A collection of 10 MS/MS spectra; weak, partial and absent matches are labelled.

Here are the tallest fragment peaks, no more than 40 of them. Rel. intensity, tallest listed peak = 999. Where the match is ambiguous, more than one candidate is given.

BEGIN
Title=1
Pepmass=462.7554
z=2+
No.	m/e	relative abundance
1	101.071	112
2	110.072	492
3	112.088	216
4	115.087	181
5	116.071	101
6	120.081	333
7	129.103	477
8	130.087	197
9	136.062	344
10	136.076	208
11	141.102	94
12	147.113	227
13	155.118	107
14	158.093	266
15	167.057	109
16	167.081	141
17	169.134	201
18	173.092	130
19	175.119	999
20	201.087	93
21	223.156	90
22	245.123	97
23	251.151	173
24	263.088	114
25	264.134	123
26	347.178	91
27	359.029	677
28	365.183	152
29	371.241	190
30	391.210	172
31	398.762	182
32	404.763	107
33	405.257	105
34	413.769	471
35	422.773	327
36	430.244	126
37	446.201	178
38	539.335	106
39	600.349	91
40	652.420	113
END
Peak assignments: {"immonium R-NH3": 112.088, "y1-NH3": 158.093, "y1": 175.119, "precursor-H3PO4^2": 413.769, "b5-H3PO4": 539.335, "b6-H3PO4": 652.420}
Best candidate: RS[Phospho]SLLLR (0.40); or RSS[Phospho]LLLR (0.30); or RSS[Phospho]ILLR (0.15)

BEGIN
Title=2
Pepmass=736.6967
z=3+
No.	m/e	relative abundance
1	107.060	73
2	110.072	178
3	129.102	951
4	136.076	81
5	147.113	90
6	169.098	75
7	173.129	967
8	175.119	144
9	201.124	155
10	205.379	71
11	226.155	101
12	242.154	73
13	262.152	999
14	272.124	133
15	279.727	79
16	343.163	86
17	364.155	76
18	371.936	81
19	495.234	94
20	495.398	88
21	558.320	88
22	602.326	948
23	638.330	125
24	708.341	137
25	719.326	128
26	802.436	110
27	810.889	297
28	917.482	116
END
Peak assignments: {"immonium Y": 136.076, "PA internal": 169.098, "a2": 173.129, "y1": 175.119, "b2": 201.124, "KP internal": 226.155, "y2": 262.152, "y5": 602.326, "y7": 802.436, "y14^2": 810.889, "y8": 917.482}
Best candidate: SLDGSKPAYKEDDTVPKDSR (0.90)
Modifications: none | Theoretical neutral mass: 2207.0706 Da | Source protein: Glucose-6-phosphate 1-dehydrogenase (NCU09111, Q7RV86) | Organism: Neurospora crassa

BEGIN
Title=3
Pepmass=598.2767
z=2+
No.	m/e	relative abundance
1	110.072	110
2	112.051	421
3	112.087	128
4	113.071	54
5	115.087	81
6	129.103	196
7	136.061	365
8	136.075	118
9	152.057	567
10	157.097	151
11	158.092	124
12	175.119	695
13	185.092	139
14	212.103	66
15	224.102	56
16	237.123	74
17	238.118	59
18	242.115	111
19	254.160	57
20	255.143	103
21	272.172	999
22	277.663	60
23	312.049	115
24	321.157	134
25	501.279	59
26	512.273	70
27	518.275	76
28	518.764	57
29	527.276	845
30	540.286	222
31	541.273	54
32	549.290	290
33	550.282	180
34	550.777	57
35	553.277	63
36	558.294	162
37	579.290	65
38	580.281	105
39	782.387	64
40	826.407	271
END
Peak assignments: {"immonium R-NH3": 112.087, "a2": 157.097, "y1-NH3": 158.092, "y1": 175.119, "b2": 185.092, "y2-H2O": 254.160, "y2-NH3": 255.143, "y2": 272.172, "precursor-H3PO4^2": 549.290, "b8-H3PO4": 826.407}
Best candidate: SPLSDRTS[Phospho]PR (0.80); or SPLS[Phospho]DRTSPR (0.05)
Too few site-determining ions to place the modification firmly.
Source protein: DUF4484 domain-containing protein (NCU00167, Q7RXP1) | Organism: Neurospora crassa

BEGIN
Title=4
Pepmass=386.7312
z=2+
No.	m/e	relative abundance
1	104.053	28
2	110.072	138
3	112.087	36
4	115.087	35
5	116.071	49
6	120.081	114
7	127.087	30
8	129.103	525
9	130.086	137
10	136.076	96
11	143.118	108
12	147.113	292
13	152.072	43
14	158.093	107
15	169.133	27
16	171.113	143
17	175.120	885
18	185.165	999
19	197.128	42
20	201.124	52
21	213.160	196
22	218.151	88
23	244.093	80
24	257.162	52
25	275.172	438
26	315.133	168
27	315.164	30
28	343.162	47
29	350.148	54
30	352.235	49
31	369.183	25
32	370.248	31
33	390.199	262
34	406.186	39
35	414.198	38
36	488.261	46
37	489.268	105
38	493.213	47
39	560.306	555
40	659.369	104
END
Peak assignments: {"y1-H2O": 129.103, "y1-NH3": 130.086, "VA-CO internal": 143.118, "y1": 147.113, "VA internal": 171.113, "a2": 185.165, "y2-NH3": 201.124, "b2": 213.160, "y2": 218.151, "DGA internal": 244.093, "y3-H2O": 257.162, "y3": 275.172, "AVDG internal": 343.162, "y4": 390.199, "y5": 489.268, "y6": 560.306, "y7": 659.369}
Best candidate: LVAVDGAK (0.99)
Modifications: none | Theoretical neutral mass: 771.4491 Da | Source protein: Branched-chain-amino-acid aminotransferase (NCU04292, Q1K779) | Organism: Neurospora crassa

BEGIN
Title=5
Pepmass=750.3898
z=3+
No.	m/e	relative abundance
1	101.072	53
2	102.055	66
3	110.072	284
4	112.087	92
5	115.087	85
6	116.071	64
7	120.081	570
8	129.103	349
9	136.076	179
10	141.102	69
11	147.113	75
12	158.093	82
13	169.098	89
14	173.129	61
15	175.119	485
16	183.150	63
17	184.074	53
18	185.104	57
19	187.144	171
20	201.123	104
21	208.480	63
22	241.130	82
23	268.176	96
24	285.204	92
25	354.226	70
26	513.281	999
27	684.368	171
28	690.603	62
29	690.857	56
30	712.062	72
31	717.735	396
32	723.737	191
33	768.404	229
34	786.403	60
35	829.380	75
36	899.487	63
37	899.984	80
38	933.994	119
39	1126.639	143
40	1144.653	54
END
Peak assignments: {"immonium R-NH3": 112.087, "immonium F": 120.081, "immonium Y": 136.076, "y1-NH3": 158.093, "y1": 175.119, "b2-NH3": 268.176, "b2": 285.204, "b3-H3PO4": 354.226, "y8^2": 513.281, "precursor-H3PO4^3": 717.735, "y6": 768.404, "y13^2": 786.403, "y15^2": 899.487, "y15^2+i": 899.984, "y16-H3PO4^2": 933.994, "b10-H3PO4": 1126.639}
Best candidate: KRS[Phospho]LIAVFNDTRPYGYLR (0.90)
Modifications: phosphorylation on S3 | Theoretical neutral mass: 2248.1518 Da | Source protein: Phosphodiesterase (acon-2, U9W570) | Organism: Neurospora crassa

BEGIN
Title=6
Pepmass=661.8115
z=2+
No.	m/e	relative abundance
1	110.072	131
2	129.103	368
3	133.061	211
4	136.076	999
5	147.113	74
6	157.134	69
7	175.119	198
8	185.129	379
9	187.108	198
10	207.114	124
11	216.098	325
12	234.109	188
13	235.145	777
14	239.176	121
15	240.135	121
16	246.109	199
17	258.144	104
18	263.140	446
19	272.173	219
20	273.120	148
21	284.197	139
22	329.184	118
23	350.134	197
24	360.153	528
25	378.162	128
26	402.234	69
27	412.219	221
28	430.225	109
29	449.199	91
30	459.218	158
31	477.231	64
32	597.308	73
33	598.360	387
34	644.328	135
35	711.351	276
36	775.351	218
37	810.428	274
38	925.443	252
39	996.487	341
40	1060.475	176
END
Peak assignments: {"immonium Y": 136.076, "y1": 175.119, "a2": 235.145, "b2": 263.140, "y2": 272.173, "YAD internal": 350.134, "b4": 449.199, "y5-CH4SO": 597.308, "y6-CH4SO": 711.351, "y6": 775.351, "y8-CH4SO": 925.443, "y9-CH4SO": 996.487, "y9": 1060.475}
Best candidate: VYADVNQNM[Oxidation]PR (0.99)
Modifications: oxidation on M9 | Theoretical neutral mass: 1321.6085 Da | Source protein: Casein kinase II subunit alpha (cka, Q8TG13) | Organism: Neurospora crassa

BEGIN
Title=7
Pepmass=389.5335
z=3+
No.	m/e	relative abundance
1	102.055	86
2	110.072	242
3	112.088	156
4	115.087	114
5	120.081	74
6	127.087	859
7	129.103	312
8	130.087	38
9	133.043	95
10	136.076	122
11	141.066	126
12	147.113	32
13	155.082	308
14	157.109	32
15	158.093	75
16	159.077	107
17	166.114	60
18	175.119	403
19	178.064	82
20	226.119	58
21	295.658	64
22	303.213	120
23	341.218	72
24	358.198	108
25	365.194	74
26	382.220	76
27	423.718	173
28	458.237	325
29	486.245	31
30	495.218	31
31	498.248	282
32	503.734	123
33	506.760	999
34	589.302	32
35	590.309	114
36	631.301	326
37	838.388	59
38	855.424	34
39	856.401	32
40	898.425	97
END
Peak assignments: {"immonium R-NH3": 112.088, "a2": 127.087, "b2": 155.082, "y1-H2O": 157.109, "y1-NH3": 158.093, "y1": 175.119, "PGA internal": 226.119, "PGAR internal": 382.220, "y9^2": 458.237, "y10-NH3^2": 498.248, "y10^2": 506.760, "y6": 631.301, "y9-NH3": 898.425}
Best candidate: GPPGARPGMGNR (0.90)
Modifications: none | Theoretical neutral mass: 1165.5775 Da | Source protein: RAB GTPase Ypt5 (NCU00895, Q7SFD7) | Organism: Neurospora crassa

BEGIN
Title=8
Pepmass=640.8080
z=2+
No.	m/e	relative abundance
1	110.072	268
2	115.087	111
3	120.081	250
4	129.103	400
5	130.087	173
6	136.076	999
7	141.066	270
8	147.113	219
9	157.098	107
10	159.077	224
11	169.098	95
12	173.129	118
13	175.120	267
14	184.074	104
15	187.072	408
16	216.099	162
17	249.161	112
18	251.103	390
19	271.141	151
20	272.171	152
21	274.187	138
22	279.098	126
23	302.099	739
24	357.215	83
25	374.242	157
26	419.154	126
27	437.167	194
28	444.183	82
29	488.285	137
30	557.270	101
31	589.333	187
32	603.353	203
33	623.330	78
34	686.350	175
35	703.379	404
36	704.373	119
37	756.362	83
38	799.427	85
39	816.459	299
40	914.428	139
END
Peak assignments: {"y1-H2O": 129.103, "y1-NH3": 130.087, "immonium Y": 136.076, "y1": 147.113, "a2": 159.077, "b2": 187.072, "NT internal": 216.099, "DY-CO internal": 251.103, "DY internal": 279.098, "b3": 302.099, "y3-NH3": 357.215, "y3": 374.242, "NTNN internal": 444.183, "y4": 488.285, "y5": 589.333, "y6-NH3": 686.350, "y6": 703.379, "y7-NH3": 799.427, "y7": 816.459}
Best candidate: ADDYLNTNNLK (0.99)
Modifications: none | Theoretical neutral mass: 1279.6044 Da | Source protein: Uncharacterized protein (NCU09499, Q7S1H2) | Organism: Neurospora crassa

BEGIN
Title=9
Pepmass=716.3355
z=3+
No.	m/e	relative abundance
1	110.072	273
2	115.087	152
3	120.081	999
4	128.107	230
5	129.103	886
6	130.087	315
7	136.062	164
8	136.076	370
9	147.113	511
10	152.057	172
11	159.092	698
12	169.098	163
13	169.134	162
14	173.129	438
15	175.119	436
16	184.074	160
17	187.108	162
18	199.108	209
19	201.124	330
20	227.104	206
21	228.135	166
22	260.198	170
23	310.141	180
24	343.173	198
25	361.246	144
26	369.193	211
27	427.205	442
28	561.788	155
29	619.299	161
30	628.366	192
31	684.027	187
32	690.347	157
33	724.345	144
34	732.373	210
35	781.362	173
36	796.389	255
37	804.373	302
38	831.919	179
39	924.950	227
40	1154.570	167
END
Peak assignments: {"immonium H": 110.072, "immonium Y": 136.076, "immonium W": 159.092, "a2": 173.129, "y1": 175.119, "b2": 201.124, "y3": 369.193, "y5": 619.299, "y15-H3PO4^2": 796.389, "y7": 804.373, "y16-H3PO4^2": 831.919, "y17-H3PO4^2": 924.950, "y11": 1154.570}
Best candidate: VTWAPRDS[Phospho]PGPVNAYSHGR (0.90)
Modifications: phosphorylation on S8 | Theoretical neutral mass: 2145.9746 Da | Source protein: ER to Golgi transporter (NCU05453, Q1K8R1) | Organism: Neurospora crassa

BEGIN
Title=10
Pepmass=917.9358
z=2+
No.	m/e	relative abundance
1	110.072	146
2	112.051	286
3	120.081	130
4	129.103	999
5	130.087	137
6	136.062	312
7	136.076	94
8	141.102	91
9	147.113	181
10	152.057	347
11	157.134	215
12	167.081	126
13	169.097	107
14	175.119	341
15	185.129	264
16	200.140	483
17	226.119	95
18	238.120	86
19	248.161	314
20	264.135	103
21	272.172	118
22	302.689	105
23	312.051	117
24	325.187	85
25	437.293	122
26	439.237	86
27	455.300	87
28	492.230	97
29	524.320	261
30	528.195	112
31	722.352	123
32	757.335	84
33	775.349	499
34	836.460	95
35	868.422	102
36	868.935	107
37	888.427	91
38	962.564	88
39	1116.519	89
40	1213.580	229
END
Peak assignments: {"y1-H2O": 129.103, "y1-NH3": 130.087, "y1": 147.113, "a2": 157.134, "b2": 185.129, "y2": 248.161, "PPML internal": 439.237, "b5": 455.300, "y4": 492.230, "b6-H3PO4": 524.320, "PADED internal": 528.195, "y7-H2O": 757.335, "y7": 775.349, "y8": 888.427, "y10": 1116.519, "y11": 1213.580}
Best candidate: AIAKAS[Phospho]PPMLPADEDTK (0.99)
Modifications: phosphorylation on S6 | Theoretical neutral mass: 1833.8584 Da | Source protein: F-box/WD-40 domain-containing protein 1 (fwd-1, Q7RWG8) | Organism: Neurospora crassa

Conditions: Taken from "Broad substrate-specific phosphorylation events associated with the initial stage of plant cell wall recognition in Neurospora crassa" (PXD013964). The sample comes from Neurospora crassa. Proteolysis: trypsin. Run on Q Exactive.